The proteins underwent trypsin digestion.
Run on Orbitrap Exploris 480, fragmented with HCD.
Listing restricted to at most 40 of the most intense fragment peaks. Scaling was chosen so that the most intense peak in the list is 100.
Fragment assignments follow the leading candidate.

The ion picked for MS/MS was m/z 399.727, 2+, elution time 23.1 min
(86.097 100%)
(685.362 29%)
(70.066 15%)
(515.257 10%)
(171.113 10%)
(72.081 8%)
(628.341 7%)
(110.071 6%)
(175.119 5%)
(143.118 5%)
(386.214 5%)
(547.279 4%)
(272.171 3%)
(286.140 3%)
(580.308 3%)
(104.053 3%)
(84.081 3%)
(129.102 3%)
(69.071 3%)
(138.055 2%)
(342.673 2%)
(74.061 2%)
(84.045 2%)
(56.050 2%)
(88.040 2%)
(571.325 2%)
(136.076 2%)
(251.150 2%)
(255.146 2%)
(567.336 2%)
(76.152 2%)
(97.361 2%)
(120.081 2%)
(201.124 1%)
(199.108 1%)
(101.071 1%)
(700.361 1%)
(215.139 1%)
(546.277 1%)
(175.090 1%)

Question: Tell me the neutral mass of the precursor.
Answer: 797.439 Da; that is (m/z − 1.00728) times 2.

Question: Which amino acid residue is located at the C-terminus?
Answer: Arginine (R).

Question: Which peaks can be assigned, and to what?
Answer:
* 70.066 = imm P
* 84.045 = imm E-18
* 86.097 = imm L/I
* 143.118 = a2
* 171.113 = b2
* 175.119 = y1
* 255.146 = y2-17
* 272.171 = y2
* 386.214 = y3
* 515.257 = y4
* 628.341 = y5
* 685.362 = y6

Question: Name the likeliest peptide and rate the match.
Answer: IGLENPR
Probability correct: 0.99

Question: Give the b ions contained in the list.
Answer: b2.